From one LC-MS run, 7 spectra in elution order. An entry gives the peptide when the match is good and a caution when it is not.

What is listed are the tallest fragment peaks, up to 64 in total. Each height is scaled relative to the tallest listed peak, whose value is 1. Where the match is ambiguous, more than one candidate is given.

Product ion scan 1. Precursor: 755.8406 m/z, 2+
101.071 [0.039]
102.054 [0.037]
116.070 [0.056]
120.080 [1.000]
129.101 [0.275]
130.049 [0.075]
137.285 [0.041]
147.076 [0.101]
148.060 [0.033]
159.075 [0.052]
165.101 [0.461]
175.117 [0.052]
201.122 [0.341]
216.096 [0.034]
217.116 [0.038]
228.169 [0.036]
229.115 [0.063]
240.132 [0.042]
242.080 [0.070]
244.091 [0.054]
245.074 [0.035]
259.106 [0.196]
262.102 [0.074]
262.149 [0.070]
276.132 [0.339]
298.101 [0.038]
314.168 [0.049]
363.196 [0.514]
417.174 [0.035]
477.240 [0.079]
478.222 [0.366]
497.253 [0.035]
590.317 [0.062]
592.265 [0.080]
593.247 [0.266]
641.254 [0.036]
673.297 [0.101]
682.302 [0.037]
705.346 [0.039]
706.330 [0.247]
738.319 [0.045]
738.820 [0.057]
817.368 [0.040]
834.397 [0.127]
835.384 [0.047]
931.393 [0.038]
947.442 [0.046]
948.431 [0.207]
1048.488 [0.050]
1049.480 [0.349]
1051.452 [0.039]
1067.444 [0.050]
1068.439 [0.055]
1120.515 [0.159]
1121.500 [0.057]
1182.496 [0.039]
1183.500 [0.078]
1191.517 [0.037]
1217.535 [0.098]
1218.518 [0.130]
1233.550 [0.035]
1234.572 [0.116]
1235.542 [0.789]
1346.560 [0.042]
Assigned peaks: {"175.117": "y1 +R", "262.149": "y2 +S", "363.196": "y3 +T", "478.222": "y4 +N(deam)", "593.247": "y5 +D", "706.330": "y6 +L", "948.431": "y8 +NQ", "1049.480": "y9 +T", "1120.515": "y10 +A", "1235.542": "y11 +N(deam)", "682.302": "y12++ +Q", "276.132": "b2 +FQ", "817.368": "y7-NH3", "1217.535": "y11-H2O", "1218.518": "y11-NH3", "1346.560": "y12-NH3", "673.297": "y12-H2O++", "259.106": "b2-NH3", "201.122": "int LD-CO", "216.096": "int TN", "229.115": "int LD", "244.091": "int QN(deam)", "101.071": "immonium Q", "120.080": "immonium F"}
Best candidate: FQN(deam)ATNQLDN(deam)TSR
Confidence in the match: 99%
Elemental formula: C61H95N19O26
Bond coverage: 11 of 12
Protein's organism: Blautia producta
Measured neutral mass: 1509.667 Da
Order not fixed by the main ion series: N6-Q7

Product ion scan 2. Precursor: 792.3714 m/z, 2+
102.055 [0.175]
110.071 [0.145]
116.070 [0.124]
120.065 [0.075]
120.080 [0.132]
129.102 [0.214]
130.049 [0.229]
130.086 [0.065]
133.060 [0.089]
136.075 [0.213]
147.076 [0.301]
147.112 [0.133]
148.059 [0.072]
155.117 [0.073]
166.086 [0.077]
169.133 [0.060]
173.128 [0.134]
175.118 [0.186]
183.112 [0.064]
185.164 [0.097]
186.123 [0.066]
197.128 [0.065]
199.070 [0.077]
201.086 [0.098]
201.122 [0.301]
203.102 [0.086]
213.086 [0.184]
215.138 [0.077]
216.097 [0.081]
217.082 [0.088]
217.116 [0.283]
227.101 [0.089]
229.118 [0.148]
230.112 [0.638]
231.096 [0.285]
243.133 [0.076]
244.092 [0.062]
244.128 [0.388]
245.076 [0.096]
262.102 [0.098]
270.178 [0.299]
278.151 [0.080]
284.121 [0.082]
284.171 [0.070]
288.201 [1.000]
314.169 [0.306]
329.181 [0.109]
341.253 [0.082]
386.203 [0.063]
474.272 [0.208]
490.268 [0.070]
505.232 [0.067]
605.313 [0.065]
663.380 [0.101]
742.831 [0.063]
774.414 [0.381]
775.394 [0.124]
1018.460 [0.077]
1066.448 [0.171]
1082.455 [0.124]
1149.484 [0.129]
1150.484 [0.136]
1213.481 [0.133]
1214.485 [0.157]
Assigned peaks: {"147.112": "y1 +K", "278.151": "y2 +M", "474.272": "y4 +PV", "605.313": "y5 +M", "1066.448": "y10", "1213.481": "y11 +M(ox)", "270.178": "b3 +VGI", "130.086": "y1-NH3", "1149.484": "y11-CH4SO", "129.102": "a2", "1150.484": "y11-CH4SO iso1", "1214.485": "y11 iso1"}
Best candidate: VGIVM(ox)GSDSDMPVMK with an M+2 precursor
Confidence in the match: 90%
Elemental formula: C65H112N16O23S3
Bond coverage: 7 of 14
Protein's organism: Blautia producta
Measured neutral mass: 1582.728 Da (M+2 peak)
Order not fixed by the main ion series: V1-I3, G6-D10, P12-V13

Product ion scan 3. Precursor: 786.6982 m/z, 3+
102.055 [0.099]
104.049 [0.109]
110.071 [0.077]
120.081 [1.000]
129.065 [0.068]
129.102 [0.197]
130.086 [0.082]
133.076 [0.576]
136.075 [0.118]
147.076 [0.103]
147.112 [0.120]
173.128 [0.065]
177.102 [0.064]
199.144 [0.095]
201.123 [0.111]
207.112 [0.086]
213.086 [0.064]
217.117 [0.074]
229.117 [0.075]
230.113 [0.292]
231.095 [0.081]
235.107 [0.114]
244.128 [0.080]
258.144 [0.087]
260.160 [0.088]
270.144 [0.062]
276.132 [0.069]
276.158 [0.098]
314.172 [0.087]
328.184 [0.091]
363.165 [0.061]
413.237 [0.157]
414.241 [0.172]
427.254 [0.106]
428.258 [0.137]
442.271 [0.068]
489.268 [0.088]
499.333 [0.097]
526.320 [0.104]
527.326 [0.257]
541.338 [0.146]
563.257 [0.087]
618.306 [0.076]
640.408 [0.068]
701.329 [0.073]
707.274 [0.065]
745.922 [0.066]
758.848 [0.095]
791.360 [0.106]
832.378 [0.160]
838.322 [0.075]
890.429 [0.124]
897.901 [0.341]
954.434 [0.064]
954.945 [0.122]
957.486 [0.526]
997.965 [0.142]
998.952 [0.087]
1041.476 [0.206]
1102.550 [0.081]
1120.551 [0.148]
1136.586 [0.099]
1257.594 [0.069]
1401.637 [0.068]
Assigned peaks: {"147.112": "y1 +K", "276.158": "y2 +E", "489.268": "y4 +NV", "618.306": "y5 +E", "957.486": "y8 +PIE", "1120.551": "y9 +Y", "1257.594": "y10 +H", "1401.637": "y12 +GS", "701.329": "y12++", "758.848": "y13++ +D", "832.378": "y14++ +F", "897.901": "y15++ +M", "954.434": "y16++ +I", "997.965": "y17++ +S", "129.065": "b2 +AG", "276.132": "b3 +F", "363.165": "b4 +S", "1041.476": "b19++", "129.102": "y1-H2O", "130.086": "y1-NH3", "258.144": "y2-H2O", "1102.550": "y9-H2O", "173.128": "int SI-CO", "201.123": "int SI", "207.112": "int FS-CO", "229.117": "int VE", "235.107": "int FS", "102.055": "immonium E", "110.071": "immonium H", "120.081": "immonium F", "136.075": "immonium Y"}
Best candidate: AGFSSIMFDGSHYPIEENVEK with an M+1 precursor
Confidence in the match: 99%
Elemental formula: C105H153N25O35S
Bond coverage: 15 of 20
Protein's organism: Blautia producta
Measured neutral mass: 2357.073 Da (M+1 peak)
Order not fixed by the main ion series: A1-G2, G10-S11, P14-E16, N18-V19

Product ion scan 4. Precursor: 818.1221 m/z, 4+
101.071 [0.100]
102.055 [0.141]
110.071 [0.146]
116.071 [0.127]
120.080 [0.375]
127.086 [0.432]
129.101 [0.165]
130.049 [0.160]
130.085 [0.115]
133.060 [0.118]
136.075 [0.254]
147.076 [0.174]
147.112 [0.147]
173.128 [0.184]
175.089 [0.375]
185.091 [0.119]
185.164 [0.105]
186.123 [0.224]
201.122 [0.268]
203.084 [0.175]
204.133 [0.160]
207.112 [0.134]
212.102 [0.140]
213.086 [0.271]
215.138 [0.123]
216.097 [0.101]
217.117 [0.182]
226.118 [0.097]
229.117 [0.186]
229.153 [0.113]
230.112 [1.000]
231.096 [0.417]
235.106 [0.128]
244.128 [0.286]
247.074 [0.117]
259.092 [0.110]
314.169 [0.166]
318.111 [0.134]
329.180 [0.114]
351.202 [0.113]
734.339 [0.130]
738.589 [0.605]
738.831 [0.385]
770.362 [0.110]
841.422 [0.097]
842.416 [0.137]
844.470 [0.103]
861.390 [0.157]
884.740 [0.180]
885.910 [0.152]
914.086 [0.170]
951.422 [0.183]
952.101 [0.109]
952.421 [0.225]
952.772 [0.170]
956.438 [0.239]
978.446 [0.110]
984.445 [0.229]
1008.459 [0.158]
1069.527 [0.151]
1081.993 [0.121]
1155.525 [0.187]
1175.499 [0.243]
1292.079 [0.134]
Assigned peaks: {"147.112": "y1 +K", "204.133": "y2 +G", "351.202": "y3 +F", "841.422": "y8", "956.438": "y9 +D", "1069.527": "y10 +L", "885.910": "y16++", "951.422": "y17++ +M", "770.362": "y20+++ +FFI", "884.740": "y24+++", "203.084": "b2 +AM", "318.111": "b3 +D", "129.101": "y1-H2O", "130.085": "y1-NH3", "186.123": "y2-H2O", "175.089": "a2", "216.097": "int SAG", "101.071": "immonium Q", "102.055": "immonium E", "110.071": "immonium H", "120.080": "immonium F", "136.075": "immonium Y"}
Best candidate: AMDPNSAGSQFFIMHENSPHLDGQYAAFGK with an M+2 precursor
Confidence in the match: 70%
Also possible: AMDPNSAGSQFFIMHEN(deam)SPHLDGQYAAFGK with an M+1 precursor (15%)
Protein's organism: Blautia producta
Measured neutral mass: 3268.459 Da (M+2 peak)

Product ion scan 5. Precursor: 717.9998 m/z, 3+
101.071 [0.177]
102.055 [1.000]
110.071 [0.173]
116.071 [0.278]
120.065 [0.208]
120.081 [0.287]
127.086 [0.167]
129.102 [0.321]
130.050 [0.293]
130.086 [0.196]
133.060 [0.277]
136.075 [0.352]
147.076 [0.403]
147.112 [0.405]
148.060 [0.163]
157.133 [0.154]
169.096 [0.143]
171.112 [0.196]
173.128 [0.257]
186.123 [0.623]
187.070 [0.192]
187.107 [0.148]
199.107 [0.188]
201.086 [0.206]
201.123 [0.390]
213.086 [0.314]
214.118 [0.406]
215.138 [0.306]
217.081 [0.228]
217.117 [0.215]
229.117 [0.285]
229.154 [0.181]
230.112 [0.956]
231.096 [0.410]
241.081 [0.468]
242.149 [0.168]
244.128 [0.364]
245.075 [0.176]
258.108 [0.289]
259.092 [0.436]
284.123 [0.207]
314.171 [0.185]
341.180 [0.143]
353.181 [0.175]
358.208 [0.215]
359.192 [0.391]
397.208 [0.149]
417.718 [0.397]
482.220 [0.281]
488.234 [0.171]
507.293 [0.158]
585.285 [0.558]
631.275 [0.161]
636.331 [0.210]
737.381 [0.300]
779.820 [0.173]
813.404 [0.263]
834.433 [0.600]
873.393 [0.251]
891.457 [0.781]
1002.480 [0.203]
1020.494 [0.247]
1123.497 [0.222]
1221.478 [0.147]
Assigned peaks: {"147.112": "y1 +K", "507.293": "y4 +NFV", "636.331": "y5 +E", "737.381": "y6 +T", "834.433": "y7 +P", "417.718": "y7++", "891.457": "y8 +G", "1020.494": "y9 +E", "631.275": "b5", "873.393": "b7 +LE", "129.102": "y1-H2O", "130.086": "y1-NH3", "229.154": "y2-NH3", "1002.480": "y9-H2O", "353.181": "b3-H2O", "482.220": "b4-H2O", "102.055": "a1", "215.138": "a2", "284.123": "int EGP", "101.071": "immonium Q", "120.081": "immonium F"}
Best candidate: ELQEMLEEEEGPTENFVK with an M+1 precursor
Confidence in the match: 98%
Elemental formula: C92H143N21O36S
Bond coverage: 9 of 17
Protein's organism: Blautia producta
Measured neutral mass: 2150.978 Da (M+1 peak)
Order not fixed by the main ion series: E1-M5, L6-E7, N15-V17

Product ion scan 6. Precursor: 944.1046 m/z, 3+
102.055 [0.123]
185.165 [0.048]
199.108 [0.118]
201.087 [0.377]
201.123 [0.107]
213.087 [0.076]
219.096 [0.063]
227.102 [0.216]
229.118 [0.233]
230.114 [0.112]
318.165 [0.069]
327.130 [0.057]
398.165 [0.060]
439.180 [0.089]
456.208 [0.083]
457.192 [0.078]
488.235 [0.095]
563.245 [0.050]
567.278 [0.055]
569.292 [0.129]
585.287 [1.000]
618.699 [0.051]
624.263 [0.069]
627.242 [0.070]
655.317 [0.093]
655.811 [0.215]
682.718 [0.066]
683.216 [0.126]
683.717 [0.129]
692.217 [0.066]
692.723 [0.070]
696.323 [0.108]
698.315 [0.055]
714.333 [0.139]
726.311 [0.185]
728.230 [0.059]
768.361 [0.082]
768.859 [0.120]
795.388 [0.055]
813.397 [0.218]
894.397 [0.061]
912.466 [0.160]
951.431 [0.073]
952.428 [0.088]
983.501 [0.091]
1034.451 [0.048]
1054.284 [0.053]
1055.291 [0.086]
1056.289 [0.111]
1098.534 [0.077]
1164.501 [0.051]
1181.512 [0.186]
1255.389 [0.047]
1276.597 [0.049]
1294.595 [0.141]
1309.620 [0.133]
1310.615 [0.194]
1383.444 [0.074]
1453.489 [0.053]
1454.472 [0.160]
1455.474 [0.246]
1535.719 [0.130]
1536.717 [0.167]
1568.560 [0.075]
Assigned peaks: {"488.235": "y4", "585.287": "y5 +P", "714.333": "y6 +E", "813.397": "y7 +V", "912.466": "y8 +V", "983.501": "y9 +A", "1098.534": "y10 +N(deam)", "1310.615": "y12 +PD", "655.811": "y12++", "1536.717": "y14 +PE", "768.859": "y14++", "563.245": "b5", "726.311": "b6 +Y", "894.397": "b8 +PA", "951.431": "b9 +G", "1181.512": "b11 +TE", "1294.595": "b12 +I", "567.278": "y5-H2O", "696.323": "y6-H2O", "795.388": "y7-H2O", "1034.451": "b10-H2O", "1276.597": "b12-H2O", "698.315": "a6", "199.108": "int PE-CO", "201.123": "int VE-CO", "213.087": "int PD", "227.102": "int PE", "229.118": "int VE", "230.114": "int AGT", "439.180": "int PEPD", "456.208": "int PAGTE", "569.292": "int PAGTEI", "102.055": "immonium E", "952.428": "b9 iso1"}
Best candidate: VN(deam)GQYYPAGTEIPEPDN(deam)AVVEPPEDK
Confidence in the match: 90%
Also possible: VNGQ(deam)YYPAGTEIPEPDN(deam)AVVEPPEDK (10%)
Elemental formula: C125H184N28O47
Bond coverage: 14 of 25
Protein's organism: Blautia producta
Measured neutral mass: 2829.292 Da
Order not fixed by the main ion series: V1-Y5, P7-A8, T10-E11, P13-E14, P15-D16, P23-K26

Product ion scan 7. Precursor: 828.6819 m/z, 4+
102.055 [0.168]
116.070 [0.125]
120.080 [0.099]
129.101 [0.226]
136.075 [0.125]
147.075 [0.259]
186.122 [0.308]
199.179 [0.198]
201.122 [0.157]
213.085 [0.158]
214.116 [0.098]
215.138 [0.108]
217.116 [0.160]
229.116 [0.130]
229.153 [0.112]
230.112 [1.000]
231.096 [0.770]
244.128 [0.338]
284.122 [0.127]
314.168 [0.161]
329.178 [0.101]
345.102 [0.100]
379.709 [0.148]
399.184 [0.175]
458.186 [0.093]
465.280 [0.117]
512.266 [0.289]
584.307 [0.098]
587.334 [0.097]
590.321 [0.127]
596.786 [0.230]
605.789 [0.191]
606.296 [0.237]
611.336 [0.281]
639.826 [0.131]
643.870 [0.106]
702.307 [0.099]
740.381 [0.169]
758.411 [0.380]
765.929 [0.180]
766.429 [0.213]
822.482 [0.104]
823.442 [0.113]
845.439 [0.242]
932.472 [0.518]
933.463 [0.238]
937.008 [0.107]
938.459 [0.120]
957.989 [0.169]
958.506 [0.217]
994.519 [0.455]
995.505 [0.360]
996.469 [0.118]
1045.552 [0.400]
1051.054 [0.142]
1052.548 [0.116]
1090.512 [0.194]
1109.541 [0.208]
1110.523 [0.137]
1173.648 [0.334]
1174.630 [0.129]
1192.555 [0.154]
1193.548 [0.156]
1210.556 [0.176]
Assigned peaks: {"590.321": "y5", "758.411": "y7 +PA", "379.709": "y7++", "845.439": "y8 +S", "932.472": "y9 +S", "1045.552": "y10 +L", "1173.648": "y11 +K", "587.334": "y11++", "643.870": "y12++ +I", "765.929": "y14++ +ML", "822.482": "y15++ +I", "937.008": "y17++ +ND", "994.519": "y18++ +D", "1051.054": "y19++ +L", "465.280": "b4", "823.442": "b7 +PNF", "938.459": "b8 +N(deam)", "995.505": "b9 +G", "1109.541": "b10 +N", "1210.556": "b11 +T", "605.789": "b11++", "1192.555": "b11-H2O", "1193.548": "b11-NH3", "596.786": "b11-H2O++", "199.179": "a2", "329.178": "int NTL", "345.102": "int DND", "458.186": "int LDND", "120.080": "immonium F", "606.296": "b11++ iso1", "766.429": "y14++ iso1"}
Best candidate: IITHPNFN(deam)GNTLDNDIMLIKLSSPATLNSR with an M+1 precursor
Confidence in the match: 85%
Elemental formula: C144H236N40O47S
Bond coverage: 17 of 29
Protein's organism: Sus scrofa
Measured neutral mass: 3310.698 Da (M+1 peak)
Order not fixed by the main ion series: I1-H4, P5-F7, N14-D15, M17-L18, P24-A25, T26-R30

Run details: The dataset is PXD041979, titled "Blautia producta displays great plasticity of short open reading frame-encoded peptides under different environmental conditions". Taxon: Blautia producta ATCC 27340 = DSM 2950. Recorded for this sample: strain: DSM 2950; genome: CP039126; material: cells; time: exponential phase; medium: YCFA; extract: low-molecular-weight fraction, basic depletion (ACN/TEAB). Protease for the digest: trypsin. Dissociation method: HCD.